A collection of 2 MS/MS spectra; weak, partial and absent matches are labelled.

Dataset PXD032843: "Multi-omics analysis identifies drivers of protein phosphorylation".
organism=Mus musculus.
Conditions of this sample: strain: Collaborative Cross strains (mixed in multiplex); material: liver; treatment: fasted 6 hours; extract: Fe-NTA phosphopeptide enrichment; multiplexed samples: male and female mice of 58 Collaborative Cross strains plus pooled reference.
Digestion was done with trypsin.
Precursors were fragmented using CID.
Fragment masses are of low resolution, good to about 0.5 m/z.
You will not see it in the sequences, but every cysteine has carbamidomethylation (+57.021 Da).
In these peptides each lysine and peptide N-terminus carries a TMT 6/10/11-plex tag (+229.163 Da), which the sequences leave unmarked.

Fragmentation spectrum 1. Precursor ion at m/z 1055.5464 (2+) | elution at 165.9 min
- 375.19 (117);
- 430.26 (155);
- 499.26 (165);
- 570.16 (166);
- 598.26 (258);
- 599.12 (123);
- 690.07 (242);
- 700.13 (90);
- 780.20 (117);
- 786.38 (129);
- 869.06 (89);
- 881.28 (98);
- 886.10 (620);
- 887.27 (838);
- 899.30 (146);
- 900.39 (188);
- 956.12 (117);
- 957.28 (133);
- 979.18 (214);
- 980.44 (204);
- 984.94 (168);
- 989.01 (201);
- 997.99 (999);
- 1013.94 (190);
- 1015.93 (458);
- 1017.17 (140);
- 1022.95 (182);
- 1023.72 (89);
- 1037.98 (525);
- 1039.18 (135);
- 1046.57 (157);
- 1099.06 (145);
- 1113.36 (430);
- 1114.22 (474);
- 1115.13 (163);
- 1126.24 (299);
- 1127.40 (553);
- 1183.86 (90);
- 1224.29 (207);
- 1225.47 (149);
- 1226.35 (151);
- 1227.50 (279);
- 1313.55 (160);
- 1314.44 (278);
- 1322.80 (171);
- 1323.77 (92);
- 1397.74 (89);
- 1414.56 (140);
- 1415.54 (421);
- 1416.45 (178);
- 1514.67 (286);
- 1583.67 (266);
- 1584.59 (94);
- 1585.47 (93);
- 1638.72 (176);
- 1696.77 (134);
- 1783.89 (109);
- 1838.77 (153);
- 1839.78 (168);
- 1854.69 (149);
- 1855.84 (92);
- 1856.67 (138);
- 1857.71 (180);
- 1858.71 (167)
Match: S[+79.9663]LSVTSLGGLPVWEAER
Match confidence: 55%
Lower-ranked matches: SLS[+79.9663]VTSLGGLPVWEAER, 40%
Protein's organism: Mus musculus
Peaks accounted for under the best match: y3 (375.19), b3-98 (499.26), b4-98 (598.26), b4-98 M+1 (599.12), y5 (690.07), b6-98 (786.38), y7 (886.10), b7-98 (899.30), b7-18 (979.18), prec-18^2+ (1046.57), y10 (1113.36), b10 (1224.29), b10 M+1 (1225.47), y11 (1226.35), y12 (1313.55), y13 (1414.56), y15-17 (1583.67), y15-17 M+1 (1584.59), y16-17 (1696.77)

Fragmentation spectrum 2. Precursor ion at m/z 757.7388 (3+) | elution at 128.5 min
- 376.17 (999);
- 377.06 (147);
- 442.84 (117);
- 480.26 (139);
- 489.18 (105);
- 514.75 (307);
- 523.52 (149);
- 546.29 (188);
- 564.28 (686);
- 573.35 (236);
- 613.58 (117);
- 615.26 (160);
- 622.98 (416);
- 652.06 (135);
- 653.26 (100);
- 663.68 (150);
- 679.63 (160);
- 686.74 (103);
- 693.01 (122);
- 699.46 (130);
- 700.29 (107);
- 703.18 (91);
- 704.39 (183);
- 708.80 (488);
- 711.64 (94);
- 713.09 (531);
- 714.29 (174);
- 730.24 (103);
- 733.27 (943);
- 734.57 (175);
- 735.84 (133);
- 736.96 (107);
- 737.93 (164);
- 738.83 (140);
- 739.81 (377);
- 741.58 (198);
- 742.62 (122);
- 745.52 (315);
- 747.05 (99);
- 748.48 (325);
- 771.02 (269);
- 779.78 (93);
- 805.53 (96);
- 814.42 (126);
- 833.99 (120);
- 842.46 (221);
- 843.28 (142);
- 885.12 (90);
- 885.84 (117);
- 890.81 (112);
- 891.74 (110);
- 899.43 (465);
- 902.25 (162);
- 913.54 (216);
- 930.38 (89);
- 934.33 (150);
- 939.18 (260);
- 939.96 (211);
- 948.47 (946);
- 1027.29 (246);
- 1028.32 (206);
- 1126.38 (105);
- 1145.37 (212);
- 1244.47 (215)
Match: SSPNSSLGSVVNSLS[+79.9663]GLK
Match confidence: 70%
Lower-ranked matches: SSPNSSLGSVVNS[+79.9663]LSGLK, 25%
Protein's organism: Mus musculus
Peaks accounted for under the best match: y1 (376.17), y1 M+1 (377.06), y2 (489.18), b9-18^2+ or y8-98^2+ (514.75), b9^2+ (523.52), y3 (546.29), b10-18^2+ or y9-98^2+ (564.28), b10^2+ (573.35), y9^2+ or b11-18^2+ (613.58), y4-98 or b4 (615.26), b11^2+ (622.98), b12^2+ (679.63), y4 (713.09), y4 M+1 (714.29), b14^2+ or y14-98^2+ (779.78), b15-98^2+ (814.42), y15^2+ (885.84), b17-98^2+ (899.43), b7 (902.25), y16^2+ (934.33), b17^2+ (948.47), y7 (1027.29), y8 (1126.38), b10 (1145.37), b11 (1244.47)